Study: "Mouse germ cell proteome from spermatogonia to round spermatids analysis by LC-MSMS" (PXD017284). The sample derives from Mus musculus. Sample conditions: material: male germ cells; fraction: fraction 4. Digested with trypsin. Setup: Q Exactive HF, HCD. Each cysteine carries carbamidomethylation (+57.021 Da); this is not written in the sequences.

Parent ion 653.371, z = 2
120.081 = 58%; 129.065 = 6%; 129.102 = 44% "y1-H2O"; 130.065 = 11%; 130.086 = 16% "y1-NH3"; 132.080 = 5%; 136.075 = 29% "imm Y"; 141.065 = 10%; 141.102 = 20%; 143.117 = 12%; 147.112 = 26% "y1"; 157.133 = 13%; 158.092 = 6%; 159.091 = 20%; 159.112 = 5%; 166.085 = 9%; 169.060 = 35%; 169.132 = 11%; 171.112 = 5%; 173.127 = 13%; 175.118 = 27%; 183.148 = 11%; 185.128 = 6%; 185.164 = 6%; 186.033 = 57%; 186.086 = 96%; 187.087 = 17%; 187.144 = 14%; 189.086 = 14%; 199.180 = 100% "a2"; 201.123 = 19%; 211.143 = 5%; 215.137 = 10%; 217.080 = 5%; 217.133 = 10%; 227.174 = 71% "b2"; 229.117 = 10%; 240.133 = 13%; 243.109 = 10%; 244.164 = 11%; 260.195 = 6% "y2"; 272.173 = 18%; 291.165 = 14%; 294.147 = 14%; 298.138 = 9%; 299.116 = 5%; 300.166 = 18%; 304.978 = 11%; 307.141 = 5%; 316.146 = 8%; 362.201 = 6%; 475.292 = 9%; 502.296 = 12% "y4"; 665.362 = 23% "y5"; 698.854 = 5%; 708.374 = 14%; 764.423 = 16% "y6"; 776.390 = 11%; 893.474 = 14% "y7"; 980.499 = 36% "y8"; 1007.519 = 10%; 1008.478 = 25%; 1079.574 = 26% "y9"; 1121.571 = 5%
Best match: LLVSEVYNQLK
How sure: 99%
Theoretical neutral mass: 1304.7340 Da
Share of listed intensity explained: 35%
Cleavages seen: 8 of 10
From protein: Cullin-4B (Cul4b, A2A432)
Protein positions: 925-935
Measured neutral mass: 1304.727 Da
Residues the ladder does not order: N8-Q9